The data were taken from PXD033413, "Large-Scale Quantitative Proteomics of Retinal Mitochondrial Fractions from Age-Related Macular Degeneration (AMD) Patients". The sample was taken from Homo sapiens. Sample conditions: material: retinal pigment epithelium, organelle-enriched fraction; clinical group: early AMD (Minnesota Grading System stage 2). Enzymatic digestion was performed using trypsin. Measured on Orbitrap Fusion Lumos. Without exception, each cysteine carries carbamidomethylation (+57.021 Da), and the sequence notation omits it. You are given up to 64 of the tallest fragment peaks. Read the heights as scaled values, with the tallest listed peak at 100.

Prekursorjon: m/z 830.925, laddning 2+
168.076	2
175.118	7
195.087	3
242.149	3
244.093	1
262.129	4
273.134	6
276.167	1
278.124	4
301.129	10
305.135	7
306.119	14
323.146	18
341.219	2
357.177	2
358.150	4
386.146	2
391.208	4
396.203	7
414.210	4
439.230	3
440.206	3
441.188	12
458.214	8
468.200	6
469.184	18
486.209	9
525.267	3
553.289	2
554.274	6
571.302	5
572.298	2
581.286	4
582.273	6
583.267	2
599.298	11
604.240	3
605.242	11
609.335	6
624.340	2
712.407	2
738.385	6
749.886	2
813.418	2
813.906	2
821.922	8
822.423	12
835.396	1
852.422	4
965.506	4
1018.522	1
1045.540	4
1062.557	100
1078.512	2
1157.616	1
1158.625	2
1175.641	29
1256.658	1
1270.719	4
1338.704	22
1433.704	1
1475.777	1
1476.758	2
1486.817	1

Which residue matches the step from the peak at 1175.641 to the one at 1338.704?
It works out to 163.063, which fits tyrosine (Y) (residue mass 163.063).

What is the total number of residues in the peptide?
Length: 14 residues.

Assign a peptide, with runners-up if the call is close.
QGHYLPLNEAVYTR
P(correct): 99%

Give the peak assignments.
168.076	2 b2-H2O
175.118	7 y1
195.087	3 int GH
242.149	3 ?
244.093	1 int NE
262.129	4 ?
273.134	6 int HY-CO
276.167	1 y2
278.124	4 ?
301.129	10 int HY
305.135	7 b3-H2O
306.119	14 b3-NH3
323.146	18 b3
341.219	2 ?
357.177	2 int LNE
358.150	4 int GHY
386.146	2 ?
391.208	4 ?
396.203	7 ?
414.210	4 int HYL
439.230	3 y3
440.206	3 ?
441.188	12 ?
458.214	8 a4
468.200	6 b4-H2O
469.184	18 b4-NH3
486.209	9 b4
525.267	3 int PLNEA
553.289	2 ?
554.274	6 ?
571.302	5 a5
572.298	2 ?
581.286	4 b5-H2O
582.273	6 ?
583.267	2 ?
599.298	11 b5
604.240	3 ?
605.242	11 ?
609.335	6 y5
624.340	2 ?
712.407	2 ?
738.385	6 y6
749.886	2 ?
813.418	2 ?
813.906	2 ?
821.922	8 p-H2O 2+
822.423	12 p-H2O 2+ iso1
835.396	1 y7-NH3
852.422	4 y7
965.506	4 y8
1018.522	1 ?
1045.540	4 y9-NH3
1062.557	100 y9
1078.512	2 ?
1157.616	1 ?
1158.625	2 y10-NH3
1175.641	29 y10
1256.658	1 ?
1270.719	4 ?
1338.704	22 y11
1433.704	1 ?
1475.777	1 y12
1476.758	2 ?
1486.817	1 ?

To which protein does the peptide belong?
Long-chain fatty acid transport protein 1 (SLC27A1, Q6PCB7), residues 625 to 638.